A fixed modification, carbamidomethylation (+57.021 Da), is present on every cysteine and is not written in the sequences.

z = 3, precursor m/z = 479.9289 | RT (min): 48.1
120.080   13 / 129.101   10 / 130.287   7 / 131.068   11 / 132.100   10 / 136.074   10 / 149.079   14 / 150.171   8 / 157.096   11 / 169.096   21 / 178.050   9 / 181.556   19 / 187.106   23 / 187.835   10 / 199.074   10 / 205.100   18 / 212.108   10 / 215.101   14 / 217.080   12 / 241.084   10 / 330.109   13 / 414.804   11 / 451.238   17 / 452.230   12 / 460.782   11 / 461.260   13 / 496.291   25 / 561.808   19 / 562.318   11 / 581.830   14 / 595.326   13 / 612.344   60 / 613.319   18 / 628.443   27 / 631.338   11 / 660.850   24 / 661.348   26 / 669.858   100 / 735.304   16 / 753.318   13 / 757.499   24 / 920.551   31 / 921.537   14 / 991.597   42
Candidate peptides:
- VDTMAYEKRVLI - firm, 99%
Elemental formula: C64H108N16O19S | Mass error: -3.4 ppm | Share of listed intensity explained: 54% | Bond coverage: 7 of 11 | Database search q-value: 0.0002 | Protein: Secretoglobin family 1D member 1 (SCGB1D1, O95968) | Residues: 66-77 | Taxon: Homo sapiens
Identified fragments: 132.100 [y1 +I] | 628.443 [y5] | 757.499 [y6 +E] | 920.551 [y7 +Y] | 460.782 [y7 2+] | 991.597 [y8 +A] | 496.291 [y8 2+] | 612.344 [y10 2+ +TM] | 669.858 [y11 2+ +D] | 215.101 [b2 +VD] | 660.850 [y11-H2O 2+] | 661.348 [y11-NH3 2+] | 187.106 [a2] | 217.080 [internal DT] | 136.074 [imm. Y]

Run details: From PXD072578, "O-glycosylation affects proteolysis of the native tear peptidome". The sample originates from Homo sapiens. Recorded for this sample: material: tear fluid; extract: endogenous peptides (10 kDa filtrate). The analysis was done without digesting the sample with a protease. The instrument was Orbitrap Eclipse, and the fragmentation method was HCD.